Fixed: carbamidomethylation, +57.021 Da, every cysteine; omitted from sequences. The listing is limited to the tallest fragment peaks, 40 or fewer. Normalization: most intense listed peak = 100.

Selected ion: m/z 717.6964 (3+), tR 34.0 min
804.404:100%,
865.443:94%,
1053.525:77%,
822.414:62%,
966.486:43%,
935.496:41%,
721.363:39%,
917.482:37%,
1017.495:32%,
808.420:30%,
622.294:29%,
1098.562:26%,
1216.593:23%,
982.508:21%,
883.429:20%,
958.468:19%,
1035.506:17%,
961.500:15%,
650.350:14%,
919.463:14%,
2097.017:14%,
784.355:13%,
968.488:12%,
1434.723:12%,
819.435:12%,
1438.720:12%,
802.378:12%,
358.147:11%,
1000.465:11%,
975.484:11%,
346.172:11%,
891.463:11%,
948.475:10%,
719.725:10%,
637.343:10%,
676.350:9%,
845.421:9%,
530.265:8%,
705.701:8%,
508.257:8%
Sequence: LHEQNVTLYSTGGTQDFIK
Estimated probability: 99%
Modified residues: none | Calculated mass: 2150.0644 Da | Error: +1.4 ppm | Explained intensity: 67% | Bond coverage: 10 of 18 | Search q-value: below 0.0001 | Protein: Bifunctional purine biosynthesis protein PurH (purH, A0A1M5GMY3) | Protein positions: 36-54 | Stretches of unproven order: L1-Q4, G13-T14, Q15-K19
Ion assignments:
804.404:100% <b7-H2O>,
865.443:94% <y8>,
1053.525:77% <y10>,
822.414:62% <b7>,
966.486:43% <y9>,
935.496:41% <b8>,
721.363:39% <b6>,
917.482:37% <b8-H2O>,
1017.495:32% <?>,
808.420:30% <y7>,
622.294:29% <b5>,
1098.562:26% <b9>,
1216.593:23% <y11>,
982.508:21% <?>,
883.429:20% <?>,
958.468:19% <?>,
1035.506:17% <y10-H2O>,
961.500:15% <?>,
650.350:14% <y5>,
919.463:14% <?>,
2097.017:14% <?>,
784.355:13% <?>,
968.488:12% <?>,
1434.723:12% <?>,
819.435:12% <?>,
1438.720:12% <?>,
802.378:12% <?>,
358.147:11% <?>,
1000.465:11% <?>,
975.484:11% <?>,
346.172:11% <?>,
891.463:11% <?>,
948.475:10% <y9-H2O>,
719.725:10% <?>,
637.343:10% <?>,
676.350:9% <?>,
845.421:9% <?>,
530.265:8% <?>,
705.701:8% <?>,
508.257:8% <b4>

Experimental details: The sample was taken from Flavobacterium johnsoniae. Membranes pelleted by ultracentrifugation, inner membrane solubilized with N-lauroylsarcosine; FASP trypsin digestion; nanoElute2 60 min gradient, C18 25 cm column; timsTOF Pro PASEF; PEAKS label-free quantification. Proteolysis was carried out with trypsin. Mass spectrometer used: timsTOF Pro.